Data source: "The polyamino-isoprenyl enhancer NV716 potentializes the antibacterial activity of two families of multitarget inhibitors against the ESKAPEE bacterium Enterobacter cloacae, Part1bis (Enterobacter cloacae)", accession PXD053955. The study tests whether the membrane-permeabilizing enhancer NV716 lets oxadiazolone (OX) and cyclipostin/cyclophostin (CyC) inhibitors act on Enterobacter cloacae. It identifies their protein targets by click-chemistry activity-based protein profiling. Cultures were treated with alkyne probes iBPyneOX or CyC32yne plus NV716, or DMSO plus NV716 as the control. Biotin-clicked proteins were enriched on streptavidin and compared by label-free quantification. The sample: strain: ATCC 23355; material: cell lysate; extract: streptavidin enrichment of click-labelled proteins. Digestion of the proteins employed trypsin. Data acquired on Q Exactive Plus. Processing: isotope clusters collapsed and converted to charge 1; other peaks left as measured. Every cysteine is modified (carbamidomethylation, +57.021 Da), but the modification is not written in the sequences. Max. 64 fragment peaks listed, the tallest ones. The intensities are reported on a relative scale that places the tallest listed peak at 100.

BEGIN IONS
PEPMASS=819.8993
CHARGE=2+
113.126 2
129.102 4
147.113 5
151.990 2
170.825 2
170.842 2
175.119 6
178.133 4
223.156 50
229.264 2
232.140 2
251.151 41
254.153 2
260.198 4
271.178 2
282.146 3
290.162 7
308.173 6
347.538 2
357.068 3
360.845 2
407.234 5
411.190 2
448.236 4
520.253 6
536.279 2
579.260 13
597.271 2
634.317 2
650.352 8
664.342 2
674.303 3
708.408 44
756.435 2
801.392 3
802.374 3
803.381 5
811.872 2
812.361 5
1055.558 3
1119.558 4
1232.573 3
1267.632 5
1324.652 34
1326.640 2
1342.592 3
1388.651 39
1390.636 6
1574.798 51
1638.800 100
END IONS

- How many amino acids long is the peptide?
  14 residues in total.

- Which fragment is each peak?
  147.113 is y1 | 260.198 is y2 | 407.234 is y3 | 536.279 is y4 | 664.342 is y5 | 1119.558 is y9 | 1388.651 is y12 | 251.151 is b2 | 308.173 is b3 | 520.253 is b5 | 1232.573 is b11 | 129.102 is y1-H2O | 1055.558 is y9-CH4SO | 1267.632 is y11-CH4SO | 1324.652 is y12-CH4SO | 290.162 is b3-H2O | 223.156 is a2 | 1638.800 is precursor

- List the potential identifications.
  HIGPDAQQQQEM(ox)LK [very high, 99%]

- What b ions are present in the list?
  b2, b3, b5 and b11.